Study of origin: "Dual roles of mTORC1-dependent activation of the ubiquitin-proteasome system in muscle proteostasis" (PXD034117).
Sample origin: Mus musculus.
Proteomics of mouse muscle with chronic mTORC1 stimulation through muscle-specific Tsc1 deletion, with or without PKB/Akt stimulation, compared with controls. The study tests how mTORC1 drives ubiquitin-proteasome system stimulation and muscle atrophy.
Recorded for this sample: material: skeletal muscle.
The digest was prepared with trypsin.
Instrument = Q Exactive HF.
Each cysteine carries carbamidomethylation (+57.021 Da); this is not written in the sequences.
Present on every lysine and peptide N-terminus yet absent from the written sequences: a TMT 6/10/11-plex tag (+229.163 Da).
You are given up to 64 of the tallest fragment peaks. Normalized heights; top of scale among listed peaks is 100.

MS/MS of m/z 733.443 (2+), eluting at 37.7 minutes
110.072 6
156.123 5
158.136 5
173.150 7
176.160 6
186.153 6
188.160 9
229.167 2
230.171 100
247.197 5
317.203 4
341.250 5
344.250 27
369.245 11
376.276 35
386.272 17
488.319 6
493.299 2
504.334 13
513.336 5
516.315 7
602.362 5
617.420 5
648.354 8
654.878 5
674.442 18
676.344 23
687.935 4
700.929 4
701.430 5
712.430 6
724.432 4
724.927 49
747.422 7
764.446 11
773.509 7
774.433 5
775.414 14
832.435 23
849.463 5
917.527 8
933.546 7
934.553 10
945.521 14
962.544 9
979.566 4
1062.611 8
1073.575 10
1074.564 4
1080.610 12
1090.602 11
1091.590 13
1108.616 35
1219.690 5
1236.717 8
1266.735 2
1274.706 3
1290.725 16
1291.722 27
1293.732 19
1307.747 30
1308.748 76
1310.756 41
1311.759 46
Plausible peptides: {"RFCVGLQK": "99%"}
Explained intensity: 44%
Backbone bonds with an ion: 7 of 7
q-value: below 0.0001
Observed mass: 1464.871 Da
Order not shown by the fragments: none
What each peak is: 230.17 whole tag; 724.93 prec-NH3++; 376.28 y1; 676.34 b3-NH3; 832.44 b5-NH3; 674.44 y4; 386.27 b1; 775.41 b4-NH3; 945.52 b6-NH3; 504.33 y2; 1080.61 y7; 1090.60 b7; 934.55 a6; 1073.58 b7-NH3; 962.54 b6; 1062.61 a7; 933.55 y6; 773.51 y5; 516.32 b2-NH3; 774.43 b4-H2O; 617.42 y3; 849.46 b5; 724.43 prec-H2O++